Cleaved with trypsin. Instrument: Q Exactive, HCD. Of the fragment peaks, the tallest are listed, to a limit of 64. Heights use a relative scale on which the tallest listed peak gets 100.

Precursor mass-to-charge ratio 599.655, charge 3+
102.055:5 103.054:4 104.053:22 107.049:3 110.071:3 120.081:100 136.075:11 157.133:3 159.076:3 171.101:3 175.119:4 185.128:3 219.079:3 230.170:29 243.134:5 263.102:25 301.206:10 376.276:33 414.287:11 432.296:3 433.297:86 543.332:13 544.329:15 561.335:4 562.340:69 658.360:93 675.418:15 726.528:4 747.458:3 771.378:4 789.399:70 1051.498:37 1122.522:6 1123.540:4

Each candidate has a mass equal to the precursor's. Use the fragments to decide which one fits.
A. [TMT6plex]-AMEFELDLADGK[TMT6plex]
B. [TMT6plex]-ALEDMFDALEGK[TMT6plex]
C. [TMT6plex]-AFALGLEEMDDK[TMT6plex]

B: [TMT6plex]-ALEDMFDALEGK[TMT6plex].

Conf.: 99%
What each peak is: imm E at 102.055 | imm M at 104.053 | imm F at 120.081 | internal AL-CO at 157.133 | internal AL at 185.128 | whole tag at 230.170 | internal LE at 243.134 | internal FD at 263.102 | b1 at 301.206 | y1 at 376.276 | b2 at 414.287 | y2 at 433.297 | b3 at 543.332 | y3-H2O at 544.329 | y3 at 562.340 | b4 at 658.360 | y4 at 675.418 | b5-H2O at 771.378 | b5 at 789.399 | b7 at 1051.498 | b8 at 1122.522